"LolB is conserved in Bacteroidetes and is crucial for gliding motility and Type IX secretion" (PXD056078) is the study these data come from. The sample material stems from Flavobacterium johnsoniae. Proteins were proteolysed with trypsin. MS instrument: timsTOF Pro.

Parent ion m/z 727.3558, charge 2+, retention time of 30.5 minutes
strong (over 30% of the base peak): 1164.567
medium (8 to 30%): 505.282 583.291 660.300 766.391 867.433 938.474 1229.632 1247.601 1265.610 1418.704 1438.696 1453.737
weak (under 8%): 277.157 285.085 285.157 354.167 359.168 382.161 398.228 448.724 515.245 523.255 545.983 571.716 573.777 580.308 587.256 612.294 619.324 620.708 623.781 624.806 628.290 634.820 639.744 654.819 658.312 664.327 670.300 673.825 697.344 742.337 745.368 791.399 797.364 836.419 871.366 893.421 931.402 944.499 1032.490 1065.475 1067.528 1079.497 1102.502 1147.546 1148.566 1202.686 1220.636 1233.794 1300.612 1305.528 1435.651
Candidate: TSTPEATFNPNFK
Confidence in the match: very high, 99%
Calculated monoisotopic mass: 1452.6885 Da | Matched intensity: 55% | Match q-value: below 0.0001 | From protein: Porin (SAMN05444388_101124, A0A1M5FVJ1) | Position in protein: 331-343 | Taxon: Flavobacterium johnsoniae | Neutral mass: 1452.697 Da | Residues the ladder does not order: T1-S2, P10-K13
Assigned peaks:
505.282 → y(4)
619.324 → y(5) +N
766.391 → y(6) +F
867.433 → y(7) +T
938.474 → y(8) +A
1067.528 → y(9) +E
1164.567 → y(10) +P
1265.610 → y(11) +T
587.256 → b(6)
277.157 → y(2)-NH3
1147.546 → y(10)-NH3
573.777 → y(10)-H2O 2+
1247.601 → y(11)-H2O
624.806 → y(11)-NH3 2+
670.300 → b(7)-H2O
931.402 → b(9)-H2O
660.300 → internal PEATFN